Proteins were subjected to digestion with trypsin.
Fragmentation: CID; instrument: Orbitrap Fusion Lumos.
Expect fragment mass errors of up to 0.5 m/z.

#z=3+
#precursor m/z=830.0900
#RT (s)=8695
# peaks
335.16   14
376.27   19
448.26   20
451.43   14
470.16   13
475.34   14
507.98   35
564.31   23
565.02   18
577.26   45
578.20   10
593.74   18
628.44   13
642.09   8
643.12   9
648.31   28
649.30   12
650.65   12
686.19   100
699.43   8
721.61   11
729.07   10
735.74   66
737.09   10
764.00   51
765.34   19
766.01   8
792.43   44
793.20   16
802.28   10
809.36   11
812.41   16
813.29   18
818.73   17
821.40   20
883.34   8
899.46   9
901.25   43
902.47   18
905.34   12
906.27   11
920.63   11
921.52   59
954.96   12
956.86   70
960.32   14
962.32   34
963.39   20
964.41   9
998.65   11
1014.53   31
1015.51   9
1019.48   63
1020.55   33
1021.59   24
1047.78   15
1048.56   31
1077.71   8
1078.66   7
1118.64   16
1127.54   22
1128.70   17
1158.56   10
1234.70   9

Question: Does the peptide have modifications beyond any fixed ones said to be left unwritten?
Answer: Affirmative: a TMT 6/10/11-plex tag on the N-terminus, carbamidomethylation on C5 and carbamidomethylation on C19.

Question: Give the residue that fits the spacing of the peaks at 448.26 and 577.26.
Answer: The two peaks differ by 129.00; this matches glutamate (E), residue mass 129.04.

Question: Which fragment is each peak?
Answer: y2 at 335.16 | y3 at 448.26 | y4 at 577.26 | y5 at 648.31 | y7 at 905.34 | y8 at 962.32 | y9 at 1019.48 | y10 at 1118.64 | b5 at 802.28 | b7 at 1014.53 | b7++ at 507.98 | b8 at 1127.54 | b10++ at 686.19 | b11++ at 735.74 | b12++ at 764.00 | b13++ at 792.43 | b16++ at 956.86 | y4 isotope at 578.20 | y5 isotope at 649.30 | y8 isotope at 963.39 | b7 isotope at 1015.51 | y9 isotope at 1020.55 | b8 isotope at 1128.70

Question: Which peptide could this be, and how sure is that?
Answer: [TMT6plex]-SDPLC[Carbamidomethyl]VLLQDVGGAWAELC[Carbamidomethyl]R
Reliability: 99%

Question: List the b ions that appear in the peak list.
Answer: b5, b7, b8, b10, b11, b12, b13 and b16.

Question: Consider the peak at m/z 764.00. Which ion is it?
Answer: m/z 764.00 is labelled b12++, which refers to the first 12 residues (SDPLCVLLQDVG), charge 2+.

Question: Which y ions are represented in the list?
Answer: y2, y3, y4, y5, y7, y8, y9 and y10.